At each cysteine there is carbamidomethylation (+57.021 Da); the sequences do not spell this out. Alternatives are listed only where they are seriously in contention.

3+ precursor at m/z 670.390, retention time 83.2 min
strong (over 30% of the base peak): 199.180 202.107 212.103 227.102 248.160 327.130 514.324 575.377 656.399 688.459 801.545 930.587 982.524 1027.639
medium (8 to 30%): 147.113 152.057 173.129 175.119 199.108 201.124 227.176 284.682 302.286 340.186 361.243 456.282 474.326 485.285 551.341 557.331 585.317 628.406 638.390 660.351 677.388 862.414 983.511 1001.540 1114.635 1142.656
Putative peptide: VKLDSIPNDPELLTILTK - 99%
Modifications: none
Elemental formula: C91H157N21O29
Explained intensity: 78%
Bond coverage: 12 of 17
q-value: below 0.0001
Protein match: FtsH protease (FTSH, D8LBE1)
Observed mass: 2008.148 Da
Peak annotations: y1 (147.113), internal SI-CO (173.129), internal PE-CO (199.108), internal LL-CO (199.180), internal SI (201.124), internal PN (212.103), internal PE (227.102), internal LL (227.176), y2 (248.160), internal PND (327.130), internal PEL (340.186), y3 (361.243), b4 (456.282), y4 (474.326), y9++ (514.324), y5 (575.377), a6 (628.406), b6-H2O (638.390), b6 (656.399), y12++ (677.388), y6 (688.459), y7 (801.545), y8 (930.587), b9 (982.524), y9 (1027.639), y10 (1142.656)

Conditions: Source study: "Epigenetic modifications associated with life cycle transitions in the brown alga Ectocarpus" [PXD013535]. In terms of species, the sample is from Ectocarpus siliculosus. Sample details: strain: Ec32; material: histones from isolated nuclei; extract: acid-extracted histones, SDS-PAGE gel band, protease digest. The peptides come from proteins digested with trypsin. The mass spectrometer used was Q Exactive HF-X, with HCD as the fragmentation method.